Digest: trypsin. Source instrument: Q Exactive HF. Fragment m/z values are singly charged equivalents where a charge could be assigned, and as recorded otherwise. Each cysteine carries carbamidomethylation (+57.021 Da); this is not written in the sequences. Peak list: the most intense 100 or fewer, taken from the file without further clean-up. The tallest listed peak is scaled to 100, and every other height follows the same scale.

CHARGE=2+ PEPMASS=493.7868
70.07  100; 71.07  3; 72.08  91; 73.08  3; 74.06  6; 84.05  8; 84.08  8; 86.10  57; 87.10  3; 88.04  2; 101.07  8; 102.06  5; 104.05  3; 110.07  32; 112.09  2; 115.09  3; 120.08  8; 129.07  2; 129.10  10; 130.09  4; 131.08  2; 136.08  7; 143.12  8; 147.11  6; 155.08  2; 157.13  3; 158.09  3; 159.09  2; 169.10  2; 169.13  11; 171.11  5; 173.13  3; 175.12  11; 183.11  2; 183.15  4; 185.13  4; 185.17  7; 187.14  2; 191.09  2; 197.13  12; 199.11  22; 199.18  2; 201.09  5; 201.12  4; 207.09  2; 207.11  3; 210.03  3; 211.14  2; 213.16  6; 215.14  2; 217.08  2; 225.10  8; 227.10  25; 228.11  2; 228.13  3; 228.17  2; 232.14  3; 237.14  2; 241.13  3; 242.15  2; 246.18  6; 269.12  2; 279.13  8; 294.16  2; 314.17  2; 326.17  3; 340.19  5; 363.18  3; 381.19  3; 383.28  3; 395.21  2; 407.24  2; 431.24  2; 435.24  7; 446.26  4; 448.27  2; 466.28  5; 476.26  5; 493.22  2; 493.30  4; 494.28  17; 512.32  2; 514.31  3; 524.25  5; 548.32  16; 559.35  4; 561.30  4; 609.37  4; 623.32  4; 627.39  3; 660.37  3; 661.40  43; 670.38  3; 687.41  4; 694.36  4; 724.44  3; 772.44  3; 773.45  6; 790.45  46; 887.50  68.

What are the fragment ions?
279.13 = y2 +PY, 548.32 = y4 +LR, 661.40 = y5 +L, 790.45 = y6 +E, 887.50 = y7 +P, 197.13 = b2 +VP, 326.17 = b3 +E, 772.44 = y6-H2O, 169.13 = a2, 199.11 = internal PE-CO, 227.10 = internal PE, 340.19 = internal PEL, 383.28 = internal LLR, 512.32 = internal ELLR, 609.37 = internal PELLR, 70.07 = imm. P, 72.08 = imm. V, 84.05 = imm. E-H2O, 86.10 = imm. L/I, 102.06 = imm. E, 112.09 = imm. R-NH3, 136.08 = imm. Y, 71.07 = imm. P isotope, 73.08 = imm. V isotope, 87.10 = imm. L/I isotope, 228.11 = internal PE isotope

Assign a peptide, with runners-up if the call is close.
VPELLRPY
Confidence: high
Other contenders: none

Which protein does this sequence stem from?
Serine--tRNA ligase (serS, A0ABY3Z2B6), residues 397 to 404.

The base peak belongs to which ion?
m/z 70.07 is identified as imm. P, representing the immonium ion of proline.